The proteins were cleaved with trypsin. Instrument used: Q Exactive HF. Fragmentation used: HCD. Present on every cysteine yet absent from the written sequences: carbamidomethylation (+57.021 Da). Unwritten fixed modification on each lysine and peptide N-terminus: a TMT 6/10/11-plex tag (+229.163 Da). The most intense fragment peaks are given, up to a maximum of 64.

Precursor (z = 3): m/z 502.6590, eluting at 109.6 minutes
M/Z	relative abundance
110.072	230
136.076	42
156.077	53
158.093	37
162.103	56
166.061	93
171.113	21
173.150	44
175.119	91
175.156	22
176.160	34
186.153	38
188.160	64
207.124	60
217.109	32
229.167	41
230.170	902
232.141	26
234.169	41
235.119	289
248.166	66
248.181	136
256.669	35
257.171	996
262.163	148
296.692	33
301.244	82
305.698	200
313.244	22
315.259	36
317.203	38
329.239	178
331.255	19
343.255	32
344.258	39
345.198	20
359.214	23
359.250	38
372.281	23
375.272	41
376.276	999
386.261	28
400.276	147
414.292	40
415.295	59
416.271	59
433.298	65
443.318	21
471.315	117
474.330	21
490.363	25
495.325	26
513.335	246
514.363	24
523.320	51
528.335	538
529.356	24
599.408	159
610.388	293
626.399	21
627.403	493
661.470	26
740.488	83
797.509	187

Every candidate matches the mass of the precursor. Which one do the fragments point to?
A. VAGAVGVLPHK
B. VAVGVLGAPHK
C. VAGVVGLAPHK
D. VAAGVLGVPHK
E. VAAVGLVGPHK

Option: D; peptide: VAAGVLGVPHK.

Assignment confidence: very high
Peak labels: 110.072 -> H immonium, 171.113 -> LG internal, 207.124 -> PH-CO internal, 230.170 -> whole tag, 235.119 -> PH internal, 257.171 -> y2^2+, 301.244 -> a1, 305.698 -> y3^2+, 329.239 -> b1, 359.250 -> y1-NH3, 372.281 -> a2, 376.276 -> y1, 400.276 -> b2, 443.318 -> a3, 471.315 -> b3, 495.325 -> y2-H2O, 513.335 -> y2, 528.335 -> b4, 599.408 -> a5, 610.388 -> y3, 627.403 -> b5, 740.488 -> b6, 797.509 -> b7